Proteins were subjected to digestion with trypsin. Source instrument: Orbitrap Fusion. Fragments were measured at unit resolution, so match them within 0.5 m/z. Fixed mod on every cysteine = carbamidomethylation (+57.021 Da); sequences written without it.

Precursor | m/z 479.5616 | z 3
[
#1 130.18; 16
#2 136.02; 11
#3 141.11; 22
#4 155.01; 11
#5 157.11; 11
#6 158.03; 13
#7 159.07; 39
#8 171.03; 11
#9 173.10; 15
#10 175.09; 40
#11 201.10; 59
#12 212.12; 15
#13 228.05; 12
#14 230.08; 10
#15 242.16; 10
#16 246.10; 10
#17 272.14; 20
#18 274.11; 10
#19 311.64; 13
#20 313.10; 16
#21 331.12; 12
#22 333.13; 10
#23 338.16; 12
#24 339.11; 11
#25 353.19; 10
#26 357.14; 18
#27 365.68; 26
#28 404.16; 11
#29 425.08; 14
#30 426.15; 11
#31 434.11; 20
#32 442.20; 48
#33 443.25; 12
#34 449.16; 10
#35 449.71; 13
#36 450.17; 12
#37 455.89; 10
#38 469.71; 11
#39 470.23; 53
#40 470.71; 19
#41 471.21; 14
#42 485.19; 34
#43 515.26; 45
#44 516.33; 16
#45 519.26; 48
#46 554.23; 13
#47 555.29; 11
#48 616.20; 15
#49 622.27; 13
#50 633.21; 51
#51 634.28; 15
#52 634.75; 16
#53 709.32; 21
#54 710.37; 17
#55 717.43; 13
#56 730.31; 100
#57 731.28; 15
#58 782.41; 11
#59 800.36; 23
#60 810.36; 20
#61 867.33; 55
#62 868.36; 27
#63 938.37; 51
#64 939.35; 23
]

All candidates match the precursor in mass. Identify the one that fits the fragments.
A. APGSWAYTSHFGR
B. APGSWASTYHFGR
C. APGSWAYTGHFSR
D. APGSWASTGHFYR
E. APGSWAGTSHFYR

Best fit: E

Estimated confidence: 0.99
Peak annotations: y1+ at 175.09, y2+ at 338.16, y3+ at 485.19, y4+ at 622.27, y4++ at 311.64, y5+ at 709.32, y6+ at 810.36, y7+ at 867.33, y7++ at 434.11, y8+ at 938.37, y8++ at 469.71, y11++ at 634.75, b4+ at 313.10, y1-NH3+ at 158.03, a2+ at 141.11, y1-H2O+ or b4++ at 157.11, imm(Y) at 136.02, imm(W) at 159.07, y7+ iso1 at 868.36, y8+ iso1 at 939.35